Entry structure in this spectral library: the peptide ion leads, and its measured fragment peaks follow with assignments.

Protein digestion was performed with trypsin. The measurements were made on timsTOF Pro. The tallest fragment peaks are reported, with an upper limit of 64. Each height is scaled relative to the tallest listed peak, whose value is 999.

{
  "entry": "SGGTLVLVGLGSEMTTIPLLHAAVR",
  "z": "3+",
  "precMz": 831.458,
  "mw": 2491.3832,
  "m_z": [303.130, 326.203, 371.219, 388.217, 398.200, 399.356, 402.192, 408.177, 416.211, 416.258, 425.246, 438.768, 446.168, 452.252, 457.247, 479.258, 503.266, 515.275, 553.311, 597.871, 611.355, 617.349, 628.362, 657.354, 661.307, 666.399, 675.302, 681.855, 696.478, 702.307, 709.423, 727.436, 749.164, 756.460, 769.910, 770.901, 774.750, 798.421, 803.373, 828.423, 855.966, 873.383, 876.532, 879.535, 883.474, 913.489, 933.001, 933.022, 933.509, 969.456, 971.464, 981.548, 989.549, 989.600, 1039.577, 1039.594, 1053.522, 1090.672, 1097.119, 1147.650, 1174.544, 1191.696, 1192.705, 1195.619],
  "y": [199, 67, 68, 143, 101, 67, 74, 92, 315, 145, 77, 129, 79, 88, 88, 190, 84, 464, 150, 72, 76, 70, 245, 138, 67, 66, 77, 63, 64, 107, 185, 149, 77, 79, 73, 76, 78, 124, 72, 77, 114, 70, 999, 97, 379, 67, 141, 123, 243, 65, 68, 65, 396, 75, 106, 113, 65, 86, 66, 71, 63, 68, 107, 66],
  "label": ["b4", "", "", "a5", "b5-H2O", "", "", "", "b5", "y4", "", "y8(2+)", "", "", "", "", "", "b6", "y5", "", "", "", "b7", "", "", "y6", "", "", "", "", "b8-H2O", "b8", "", "", "y14(2+)", "", "", "y15(2+)", "", "", "", "", "y8", "b10-H2O", "y17(2+)", "", "", "y18(2+)", "", "", "", "", "y19(2+)", "y9", "", "", "", "y10", "", "", "", "y11", "", ""]
}
Probability correct: 0.99

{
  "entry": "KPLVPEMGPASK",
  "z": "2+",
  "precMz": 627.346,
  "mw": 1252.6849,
  "m_z": [208.140, 211.143, 226.152, 304.197, 310.208, 321.223, 325.217, 326.165, 339.235, 376.236, 390.137, 393.294, 402.234, 415.159, 421.294, 427.238, 431.711, 438.302, 455.182, 459.228, 459.250, 475.229, 476.263, 507.099, 508.213, 543.232, 563.296, 564.300, 565.238, 577.745, 583.243, 585.327, 590.288, 618.338, 618.805, 618.839, 619.766, 619.809, 619.821, 631.195, 638.313, 664.393, 669.309, 702.334, 719.298, 719.337, 751.843, 788.361, 796.430, 798.379, 816.385, 818.367, 819.386, 829.870, 835.417, 850.413, 852.445, 852.463, 897.438, 915.447, 1028.529, 1029.533, 1107.578, 1125.590],
  "y": [29, 27, 42, 70, 41, 49, 42, 29, 38, 32, 51, 26, 28, 65, 26, 28, 33, 258, 31, 30, 49, 41, 34, 30, 28, 29, 82, 89, 49, 27, 50, 28, 180, 144, 30, 187, 32, 56, 30, 33, 40, 40, 27, 28, 37, 33, 26, 28, 33, 43, 999, 32, 89, 28, 44, 42, 60, 35, 29, 110, 42, 64, 67, 126],
  "label": ["b2-H2O", "internal PL", "b2", "", "internal PLV", "b3-H2O", "", "internal VPE", "b3", "", "", "", "y4", "internal PEMG", "", "", "", "b4", "", "", "y5", "", "", "", "", "", "y11(2+)", "", "", "", "", "", "y6", "precursor-H2O(2+)", "", "precursor-NH3(2+)", "", "", "", "", "", "b6", "", "", "", "y7", "", "", "", "y8-H2O", "y8", "", "", "", "b8-NH3", "", "", "b8", "y9-H2O", "y9", "y10", "", "b11", "y11"]
}
Probability correct: 0.99

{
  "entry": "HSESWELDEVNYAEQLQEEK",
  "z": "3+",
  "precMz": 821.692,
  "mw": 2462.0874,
  "m_z": [276.152, 296.151, 314.127, 350.145, 357.167, 379.148, 405.195, 462.138, 492.699, 533.255, 534.213, 548.222, 557.220, 558.296, 569.761, 598.249, 606.754, 607.768, 609.228, 626.788, 627.247, 642.656, 676.260, 686.804, 703.353, 707.297, 720.694, 721.006, 725.373, 731.810, 745.304, 745.807, 756.284, 761.347, 765.318, 773.676, 775.399, 780.829, 788.316, 792.347, 793.839, 837.825, 847.415, 851.064, 869.366, 903.433, 945.488, 955.451, 955.979, 969.387, 974.471, 984.399, 1018.349, 1020.465, 1027.098, 1067.527, 1077.015, 1113.439, 1115.439, 1132.531, 1137.518, 1137.538, 1251.572, 1489.609],
  "y": [86, 100, 67, 75, 135, 152, 137, 73, 129, 126, 65, 77, 298, 65, 172, 73, 178, 64, 71, 100, 161, 96, 69, 65, 79, 89, 66, 72, 65, 66, 200, 242, 215, 66, 73, 69, 106, 105, 80, 141, 71, 85, 67, 74, 160, 559, 66, 69, 65, 71, 999, 231, 114, 114, 97, 79, 127, 413, 174, 67, 95, 99, 115, 65],
  "label": ["y2", "", "b5(2+)", "", "", "", "y3", "", "b8(2+)", "y4", "", "b9-H2O(2+)", "b9(2+)", "", "", "", "b10(2+)", "", "b5-H2O", "", "b5", "", "", "", "", "", "", "", "", "", "b12(2+)", "b12(2+) M+1", "b6", "", "", "", "", "b13(2+)", "", "", "", "", "", "", "b7", "y7", "", "", "", "", "y8", "b8", "", "", "", "", "", "b9", "", "", "", "y9", "y10", "b12"]
}
Probability correct: 0.99